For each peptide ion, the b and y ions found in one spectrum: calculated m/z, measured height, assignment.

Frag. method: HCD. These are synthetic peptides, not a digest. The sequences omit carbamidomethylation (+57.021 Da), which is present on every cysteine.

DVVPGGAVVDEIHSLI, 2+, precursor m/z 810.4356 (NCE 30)
132.102 ... 1 = y1
215.103 ... 70 = b2
245.186 ... 2 = y2
314.171 ... 13 = b3
332.218 ... 2 = y3
411.224 ... 1 = b4
469.277 ... 14 = y4
525.267 ... 1 = b6
582.361 ... 4 = y5
596.304 ... 9 = b7
653.854 ... 100 = y13^2
703.388 ... 8 = y14^2
711.404 ... 5 = y6
826.430 ... 10 = y7
925.499 ... 14 = y8
1024.567 ... 8 = y9
1095.604 ... 2 = y10
1152.626 ... 4 = y11
1209.647 ... 7 = y12
1306.700 ... 39 = y13
1405.769 ... 1 = y14

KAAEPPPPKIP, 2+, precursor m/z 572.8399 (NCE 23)
116.071 ... 8 = y1
200.139 ... 1 = b2
229.155 ... 8 = y2
297.666 ... 1 = b6^2
346.192 ... 3 = b7^2
373.234 ... 1 = y7^2
394.719 ... 2 = b8^2
400.219 ... 9 = b4
454.302 ... 1 = y4
458.766 ... 13 = b9^2
497.272 ... 1 = b5
515.308 ... 100 = b10^2
594.325 ... 1 = b6
648.408 ... 1 = y6
691.377 ... 2 = b7
745.461 ... 5 = y7
916.525 ... 9 = b9
945.540 ... 1 = y9
1029.609 ... 4 = b10

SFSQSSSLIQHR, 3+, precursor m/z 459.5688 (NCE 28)
175.119 ... 15 = y1
235.108 ... 30 = b2
277.164 ... 4 = y4^2
312.178 ... 21 = y2
322.140 ... 4 = b3
333.706 ... 3 = y5^2
377.222 ... 5 = y6^2
420.738 ... 5 = y7^2
440.236 ... 45 = y3
464.254 ... 33 = y8^2
528.283 ... 10 = y9^2
537.230 ... 2 = b5
553.320 ... 35 = y4
571.799 ... 100 = y10^2
645.333 ... 5 = y11^2
666.405 ... 14 = y5
753.437 ... 19 = y6
840.469 ... 21 = y7
927.501 ... 56 = y8

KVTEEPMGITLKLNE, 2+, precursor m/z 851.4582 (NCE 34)
148.060 ... 36 = y1
228.171 ... 50 = b2
262.103 ... 66 = y2
329.218 ... 39 = b3
375.187 ... 10 = y3
458.261 ... 30 = b4
503.282 ... 100 = y4
543.779 ... 14 = b10^2
587.304 ... 76 = b5
616.366 ... 24 = y5
684.356 ... 10 = b6
717.414 ... 33 = y6
720.910 ... 9 = b13^2
815.397 ... 20 = b7

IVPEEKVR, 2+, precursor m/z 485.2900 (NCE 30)
175.119 ... 2 = y1
213.160 ... 9 = b2
274.187 ... 1 = y2
330.687 ... 1 = y5^2
379.214 ... 100 = y6^2
402.282 ... 2 = y3
428.748 ... 3 = y7^2
531.325 ... 10 = y4
660.367 ... 9 = y5
757.420 ... 53 = y6
856.489 ... 1 = y7

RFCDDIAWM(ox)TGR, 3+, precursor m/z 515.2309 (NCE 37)
175.119 ... 6 = y1
232.140 ... 4 = y2
232.607 ... 1 = b3^2
290.121 ... 1 = b4^2
304.177 ... 4 = b2
333.188 ... 14 = y3
333.655 ... 2 = y5^2
464.207 ... 5 = b3
480.223 ... 19 = y4
532.735 ... 1 = b8^2
579.234 ... 15 = b4
606.252 ... 1 = b9^2
666.303 ... 16 = y5
694.261 ... 100 = b5
737.340 ... 9 = y6
807.345 ... 15 = b6
878.383 ... 11 = b7
1064.462 ... 1 = b8